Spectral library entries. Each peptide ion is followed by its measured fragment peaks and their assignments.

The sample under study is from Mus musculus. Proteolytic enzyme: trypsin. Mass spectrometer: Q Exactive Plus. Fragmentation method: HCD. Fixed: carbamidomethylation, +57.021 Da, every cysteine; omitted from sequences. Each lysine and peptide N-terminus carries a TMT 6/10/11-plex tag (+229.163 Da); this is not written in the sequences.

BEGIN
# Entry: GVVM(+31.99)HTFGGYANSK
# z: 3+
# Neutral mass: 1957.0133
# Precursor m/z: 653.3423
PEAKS
110.071;9364 [imm H] 120.081;829 [imm F] 136.075;1637 [imm Y] 156.122;509
159.091;501 173.149;564 175.118;563 175.156;503
186.152;571 188.159;789 195.087;467 221.128;708
230.169;9999 [cleaved tag] 248.180;4665 270.162;499 287.191;507 [b1]
376.274;2659 [y1] 379.213;661 381.726;604 386.258;1360 [b2]
390.200;674 393.211;2377 [b5++] 410.236;2228 420.732;1927
421.720;1266 429.738;929 434.730;3373 [b6-H2O++] 443.734;2400 [b6++]
451.754;1301 463.307;1859 [y2] 473.327;547 483.754;1677
485.327;2602 [b3] 488.794;765 494.266;1947 502.252;681
504.332;889 526.299;567 545.778;979 [b8++] 570.644;2096
574.289;1391 [b9++] 577.348;2200 [y3] 590.314;510 621.349;690
621.857;758 625.385;1260 632.818;472 638.359;1146
641.824;647 647.359;554 648.351;5530 [b4] 703.399;613
777.903;501 785.412;861 [b5] 802.464;521 855.458;475
868.465;755 [y6] 899.981;470 900.485;1205 900.988;1747
925.489;1515 [y7] 1072.560;920 [y8] 1148.670;905 1149.677;923
END
Estimated confidence: fairly confident, 90%

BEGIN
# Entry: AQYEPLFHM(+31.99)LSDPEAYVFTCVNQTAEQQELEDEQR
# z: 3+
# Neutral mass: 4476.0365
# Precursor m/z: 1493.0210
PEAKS
110.071;6489 [imm H] 120.081;2710 [imm F] 136.075;1243 [imm Y] 158.092;872 [y1-NH3]
175.119;3574 [y1] 199.107;789 [internal EP-CO] 227.102;2575 [internal EP] 230.170;3076 [cleaved tag]
240.097;726 [internal EQ-H2O] 249.125;777 258.108;754 [internal EQ] 262.150;2096
273.212;804 [a1] 298.139;3315 [internal PEA] 301.096;2106 [internal HM(+31.99)] 301.206;2131 [b1]
303.177;4084 [y2] 355.160;1092 386.166;746 [internal EQQ] 409.715;774
429.265;2939 [b2] 432.219;3759 [y3] 448.164;872 [internal FHM(+31.99)] 461.202;1081 [internal PEAY]
462.230;2683 547.246;2242 [y4] 564.333;1080 [a3] 592.328;2593 [b3]
594.323;1141 608.320;3979 [b8++] 616.238;2110 634.277;2091
676.288;1677 [y5] 689.835;7099 [b9++] 693.375;1384 [a4] 721.370;9604 [b4]
746.377;2119 [b10++] 780.889;809 [b11-H2O++] 789.371;1982 [y6] 789.892;981 [b11++]
790.388;1245 [b11++ isotope] 818.422;1330 [b5] 838.400;2047 [b12-H2O++] 847.405;9999 [b12++]
903.510;1227 [a6] 918.412;1369 [y7] 931.506;4853 [b6] 960.453;2350 [b14++]
973.439;1023 995.971;2568 [b15++] 1046.470;1037 [y8] 1050.579;1411 [a7]
1063.504;844 1077.498;1460 [b16++] 1078.579;5751 [b7] 1127.039;944 [b17++]
1174.529;1172 [y9] 1215.633;1030 [b8] 1303.574;1077 [y10] 1374.610;1418 [y11]
1378.665;796 [b9] 1475.657;1311 [y12] 1693.804;2517 [b12] 1717.760;936 [y14]
END
Estimated confidence: fairly confident, 90%

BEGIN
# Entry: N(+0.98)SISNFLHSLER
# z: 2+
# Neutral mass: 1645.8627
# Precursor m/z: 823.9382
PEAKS
110.071;3349 [imm H] 112.087;264 [imm R-NH3] 116.070;259 120.081;1734 [imm F]
136.075;507 158.092;332 [y1-NH3] 159.091;743 169.097;253
173.128;404 [internal SI-CO] 173.149;365 175.118;2807 [y1] 175.156;281
176.159;383 186.153;382 188.159;660 201.122;382 [internal SI]
207.087;260 [internal HS-H2O] 225.098;892 [internal HS] 230.169;5043 [cleaved tag] 240.133;263
248.180;4379 251.149;297 [internal LH] 273.212;2822 338.181;308 [internal LHS]
343.254;327 345.196;9999 [b1] 371.209;289 376.275;1075
432.228;654 [b2] 435.237;289 467.223;308 [internal HSLE] 504.276;461 [y4]
517.317;262 [a3] 545.308;257 [b3] 572.301;261 [b8++] 572.803;286 [b8++ isotope]
607.314;341 616.319;408 624.307;346 [y5-NH3] 641.335;489 [y5]
686.400;443 737.385;264 [y6-NH3] 746.385;861 [b5] 800.412;261
815.431;581 815.926;965 865.461;341 [a6] 887.481;371
893.452;893 [b6] 894.455;995 [b6 isotope] 986.547;252 1006.537;713 [b7]
1007.539;979 1103.563;380 1285.672;390 1286.652;251
1302.678;1143 [y11] 1303.679;3923 1372.692;280 1418.703;343
1473.738;340 1489.743;571 1490.744;755 1491.747;887
END
Estimated confidence: confident, 99%

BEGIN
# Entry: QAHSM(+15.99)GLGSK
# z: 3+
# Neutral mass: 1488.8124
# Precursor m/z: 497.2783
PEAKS
110.072;5018 [imm H] 112.087;464 120.081;244 136.040;253
154.050;423 158.092;682 164.920;471 171.076;844
175.119;2556 188.159;245 205.064;257 [internal M(+15.99)G] 210.087;460
222.123;453 228.097;591 230.170;4937 [cleaved tag] 235.075;864 [internal SM(+15.99)]
248.181;1395 259.140;1267 269.668;9334 283.666;5402 [b3++]
292.095;703 [internal SM(+15.99)G] 304.179;1400 313.184;2535 318.177;3389 [b4-H2O++]
322.034;662 323.170;273 327.182;4937 [b4++] 327.835;447
330.233;1008 [a1] 345.698;1052 358.229;3304 [b1] 359.695;1525
368.700;1229 376.275;2659 [y1] 388.205;575 391.694;1414 [b5-H2O++]
397.211;3465 400.699;1512 [b5++] 401.270;1198 [a2] 420.204;688 [b6-H2O++]
429.210;2883 [b6++] 429.266;5651 [b2] 430.750;462 439.756;1496
463.308;2976 [y2] 469.940;769 471.753;433 472.256;465
476.278;542 480.256;1849 491.275;389 [precursor-H2O+++] 520.329;9999 [y3]
538.330;1484 [a3] 566.324;2208 [b3] 581.565;265 581.604;361
581.646;252 581.723;533 633.413;1753 [y4] 653.357;846 [b4]
690.434;3511 [y5] 773.473;966 [y6-CH4SO] 793.410;448 [b6-CH4SO] 860.498;646 [y7-CH4SO]
END
Estimated confidence: confident, 99%

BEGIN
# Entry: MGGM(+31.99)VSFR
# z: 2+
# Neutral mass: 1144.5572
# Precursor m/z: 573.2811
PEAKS
101.071;1185 110.071;1623 112.087;1219 [imm R-NH3] 115.086;1025
116.070;1156 120.081;5174 [imm F] 136.075;5536 143.117;678
145.097;1022 158.092;3202 [y1-NH3] 173.091;925 175.118;8631 [y1]
176.159;653 186.087;857 188.159;1030 190.097;1216
205.638;1057 207.112;1636 219.636;735 229.129;804
230.169;9999 [cleaved tag] 235.107;978 246.155;1948 248.180;7711
254.147;1008 273.211;725 278.079;2395 [internal GGM(+31.99)] 301.206;1457
305.160;1646 [y2-NH3] 322.186;1041 [y2] 333.214;1541 [a1] 343.253;870
361.209;1410 [b1] 392.191;787 [y3-NH3] 422.249;779 438.265;839
442.320;1271 475.252;1711 [b3] 514.299;717 529.351;847
560.276;3822 564.279;736 [precursor-H2O++] 593.341;884 610.288;1036 [a4]
638.281;6076 [b4] 657.412;966 659.343;968 670.356;904
709.354;1911 [a5] 720.391;1213 734.387;834 737.349;2524 [b5]
785.358;2144 [y7] 796.386;752 [a6] 806.369;1197 [b6-H2O] 824.380;2653 [b6]
842.488;642 843.492;2090 916.396;1439 971.416;661
973.417;781 987.433;2730 988.434;4797 990.442;4595
END
Estimated confidence: fairly confident, 90%